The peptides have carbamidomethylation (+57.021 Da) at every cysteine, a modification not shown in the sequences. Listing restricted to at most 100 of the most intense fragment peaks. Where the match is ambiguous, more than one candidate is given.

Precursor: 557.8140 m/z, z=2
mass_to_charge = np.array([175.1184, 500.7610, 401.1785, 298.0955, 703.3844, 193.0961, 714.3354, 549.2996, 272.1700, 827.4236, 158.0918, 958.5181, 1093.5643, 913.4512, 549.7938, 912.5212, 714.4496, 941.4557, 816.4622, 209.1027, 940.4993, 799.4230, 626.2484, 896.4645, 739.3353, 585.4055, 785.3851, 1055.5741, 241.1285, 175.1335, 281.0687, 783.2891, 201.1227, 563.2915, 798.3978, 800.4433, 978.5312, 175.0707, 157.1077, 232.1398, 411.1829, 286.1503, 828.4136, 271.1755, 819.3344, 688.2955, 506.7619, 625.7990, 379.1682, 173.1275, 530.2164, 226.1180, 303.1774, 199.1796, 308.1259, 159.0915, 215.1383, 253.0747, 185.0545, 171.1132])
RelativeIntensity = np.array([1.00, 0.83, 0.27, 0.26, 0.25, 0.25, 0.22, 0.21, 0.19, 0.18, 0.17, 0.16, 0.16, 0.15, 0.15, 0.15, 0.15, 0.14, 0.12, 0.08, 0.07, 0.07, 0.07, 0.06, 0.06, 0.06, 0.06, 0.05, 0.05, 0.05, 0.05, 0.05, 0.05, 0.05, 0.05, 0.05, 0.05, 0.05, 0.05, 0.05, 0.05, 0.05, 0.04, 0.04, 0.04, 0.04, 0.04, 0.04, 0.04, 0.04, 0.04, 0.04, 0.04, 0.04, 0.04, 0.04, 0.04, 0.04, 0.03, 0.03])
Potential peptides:
1. REDELAILR | firm
Monoisotopic mass: 1113.6142 Da; Bonds covered: 7 of 8; Observed mass: 1113.613 Da; Order not shown by the fragments: L5-A6
Annotated peaks:
y1-H2O: 157.1077
y1-NH3: 158.0918
y1: 175.1184
y2-NH3: 271.1755
b2: 286.1503
b3: 401.1785
b4: 530.2164
precursor-NH3²⁺: 549.2996
y5: 585.4055
b6: 714.3354
y6: 714.4496
a7: 799.4230
b7: 827.4236
b8: 940.4993
y8: 958.5181

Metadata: Organism: Nitrospira marina Nb-295. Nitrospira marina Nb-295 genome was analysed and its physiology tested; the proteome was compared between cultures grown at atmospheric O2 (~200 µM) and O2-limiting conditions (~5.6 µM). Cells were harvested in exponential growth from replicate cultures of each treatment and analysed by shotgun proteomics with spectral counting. The sample: strain: Nb-295; material: cells. Digested with trypsin. The data come from Q Exactive.